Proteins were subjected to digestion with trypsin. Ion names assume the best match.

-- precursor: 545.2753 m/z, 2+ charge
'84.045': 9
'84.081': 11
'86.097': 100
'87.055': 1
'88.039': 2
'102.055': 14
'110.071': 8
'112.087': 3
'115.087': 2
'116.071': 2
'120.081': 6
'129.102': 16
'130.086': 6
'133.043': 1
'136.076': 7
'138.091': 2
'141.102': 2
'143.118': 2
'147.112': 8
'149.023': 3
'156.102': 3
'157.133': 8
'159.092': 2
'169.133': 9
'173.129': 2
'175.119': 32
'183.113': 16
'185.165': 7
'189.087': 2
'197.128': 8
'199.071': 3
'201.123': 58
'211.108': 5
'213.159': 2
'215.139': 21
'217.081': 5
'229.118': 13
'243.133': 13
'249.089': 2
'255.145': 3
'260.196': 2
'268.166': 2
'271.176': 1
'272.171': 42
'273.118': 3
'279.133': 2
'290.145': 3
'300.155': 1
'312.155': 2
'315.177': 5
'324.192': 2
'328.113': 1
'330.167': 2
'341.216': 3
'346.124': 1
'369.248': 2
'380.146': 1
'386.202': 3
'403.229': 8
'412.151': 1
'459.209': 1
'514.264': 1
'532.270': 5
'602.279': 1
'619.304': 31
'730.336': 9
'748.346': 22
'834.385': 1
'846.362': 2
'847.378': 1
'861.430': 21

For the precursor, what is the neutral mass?
It comes to 1088.536 Da, via (m/z − 1.00728) × 2.

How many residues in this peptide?
Peptide length = 9 residues.

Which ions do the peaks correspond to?
175.119 y1 +R, 290.145 y2 +D, 403.229 y3 +L, 532.270 y4 +E, 619.304 y5 +S, 748.346 y6 +E, 861.430 y7 +L, 229.118 b2 +EV, 273.118 y2-NH3, 386.202 y3-NH3, 514.264 y4-H2O, 602.279 y5-NH3, 730.336 y6-H2O, 211.108 b2-H2O, 324.192 b3-H2O, 102.055 a1, 201.123 a2, 185.165 internal-VL-CO, 189.087 internal-ES-CO, 199.071 internal-ES-H2O, 213.159 internal-VL, 215.139 internal-LE-CO, 217.081 internal-ES, 243.133 internal-LE, 312.155 internal-LES-H2O, 328.113 internal-ESE-H2O, 330.167 internal-LES, 346.124 internal-ESE, 459.209 internal-LESE, 84.045 E-H2O immonium, 86.097 L/I immonium, 88.039 D immonium, 112.087 R-NH3 immonium

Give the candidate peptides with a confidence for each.
EVLESELDR
Reliability: very strong
Alternative assignments: none in contention

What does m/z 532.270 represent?
The peak at m/z 532.270 is the ion y4, which here means the last 4 residues (ELDR), charge 1+.

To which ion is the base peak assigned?
m/z 86.097 is identified as L/I immonium, representing the immonium ion of leucine or isoleucine.

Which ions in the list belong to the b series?
b2.